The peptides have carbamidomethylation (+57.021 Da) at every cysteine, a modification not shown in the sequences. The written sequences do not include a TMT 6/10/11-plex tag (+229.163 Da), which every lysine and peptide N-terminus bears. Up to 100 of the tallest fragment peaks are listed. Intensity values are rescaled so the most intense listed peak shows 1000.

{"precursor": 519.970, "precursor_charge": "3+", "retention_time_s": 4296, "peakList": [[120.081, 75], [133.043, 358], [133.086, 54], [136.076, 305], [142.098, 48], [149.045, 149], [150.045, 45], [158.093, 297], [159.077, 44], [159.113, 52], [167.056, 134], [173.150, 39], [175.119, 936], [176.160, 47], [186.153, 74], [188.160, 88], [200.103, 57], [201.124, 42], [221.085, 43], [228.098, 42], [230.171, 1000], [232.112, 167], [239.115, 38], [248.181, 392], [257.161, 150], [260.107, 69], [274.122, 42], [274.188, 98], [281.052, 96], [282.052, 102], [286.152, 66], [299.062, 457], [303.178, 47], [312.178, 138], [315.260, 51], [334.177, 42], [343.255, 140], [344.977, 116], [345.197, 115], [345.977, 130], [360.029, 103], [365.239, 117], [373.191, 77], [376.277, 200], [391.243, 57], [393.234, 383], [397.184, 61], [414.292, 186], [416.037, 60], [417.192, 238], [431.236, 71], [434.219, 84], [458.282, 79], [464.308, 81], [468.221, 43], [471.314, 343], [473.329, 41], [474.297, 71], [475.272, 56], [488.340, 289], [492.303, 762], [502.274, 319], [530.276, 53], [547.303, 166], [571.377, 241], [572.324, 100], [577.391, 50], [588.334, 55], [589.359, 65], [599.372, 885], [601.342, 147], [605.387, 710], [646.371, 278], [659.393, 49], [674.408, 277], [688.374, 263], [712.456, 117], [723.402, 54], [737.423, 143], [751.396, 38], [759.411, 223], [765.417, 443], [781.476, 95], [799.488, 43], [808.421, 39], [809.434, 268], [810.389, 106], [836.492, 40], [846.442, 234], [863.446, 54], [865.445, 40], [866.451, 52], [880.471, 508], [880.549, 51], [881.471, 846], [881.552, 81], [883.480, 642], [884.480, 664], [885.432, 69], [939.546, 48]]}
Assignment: IAGQISASVAQQR (99%)
PTMs: only the fixed ones
Formula: C63[13C]4H117N20[15N]O21
Backbone bonds with an ion: 12 of 12
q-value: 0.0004
Taxon: Mus musculus
Annotated peaks: y_1-NH3 (158.09); y_1 (175.12); cleaved tag (230.17); y_2-NH3 (286.15); y_2 (303.18); a_1 (315.26); b_1 (343.26); b_2 (414.29); y_3 (431.24); b_3 (471.31); y_4 (502.27); a_4 (571.38); b_4 (599.37); y_5 (601.34); y_6 (688.37); b_5 (712.46); y_7 (759.41); b_6-H2O (781.48); b_6 (799.49); y_8 (846.44); b_8-H2O (939.55)

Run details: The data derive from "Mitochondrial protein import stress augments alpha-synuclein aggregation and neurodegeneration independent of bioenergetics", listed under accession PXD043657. Biological source: Mus musculus. Experimental condition: material: spinal cord, Triton X-100 insoluble fraction; extract: 0.5% Triton X-100 insoluble fraction. Peptides were produced with trypsin as the protease. MS used: Orbitrap Fusion Lumos.